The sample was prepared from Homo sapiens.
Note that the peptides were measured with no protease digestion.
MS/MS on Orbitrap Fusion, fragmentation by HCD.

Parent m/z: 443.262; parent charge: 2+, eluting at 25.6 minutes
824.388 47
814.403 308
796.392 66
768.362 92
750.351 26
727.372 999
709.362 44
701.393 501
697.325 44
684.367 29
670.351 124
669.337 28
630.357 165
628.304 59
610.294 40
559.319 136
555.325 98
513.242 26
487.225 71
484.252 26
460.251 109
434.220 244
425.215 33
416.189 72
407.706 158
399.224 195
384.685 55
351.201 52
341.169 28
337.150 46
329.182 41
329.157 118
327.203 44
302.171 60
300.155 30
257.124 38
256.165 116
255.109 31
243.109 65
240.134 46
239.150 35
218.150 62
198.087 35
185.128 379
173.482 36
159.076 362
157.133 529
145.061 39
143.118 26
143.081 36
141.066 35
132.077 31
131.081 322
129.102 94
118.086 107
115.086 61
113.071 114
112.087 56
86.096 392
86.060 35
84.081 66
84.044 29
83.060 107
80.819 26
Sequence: ALAAVNQKA (confidence 0.99)
Modifications: none | Chemical formula: C38H68N12O12 | Matched intensity: 35% | Bond coverage: 5 of 8 | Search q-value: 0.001 | Protein: Protein timeless homolog (TIMELESS, Q9UNS1) | Species: Homo sapiens | Residues whose order the peaks leave open: A1-L2, N6-Q7, K8-A9
What each peak is: [(218.15, "y2"), (460.25, "y4"), (559.32, "y5"), (630.36, "y6"), (701.39, "y7"), (351.20, "y7++"), (185.13, "b2"), (256.17, "b3"), (327.20, "b4"), (329.18, "y3-NH3"), (684.37, "y7-NH3"), (157.13, "a2"), (84.04, "immonium Q-NH3"), (84.08, "immonium K-NH3"), (86.10, "immonium L/I")]
Looks chimeric with: ASGDRPPSV (2+), giving y1 118.09, b2 159.08, y3 302.17, y4 399.22, b5 487.23, y5 555.33, y6 670.35, y7 727.37, b8 768.36, y8 814.40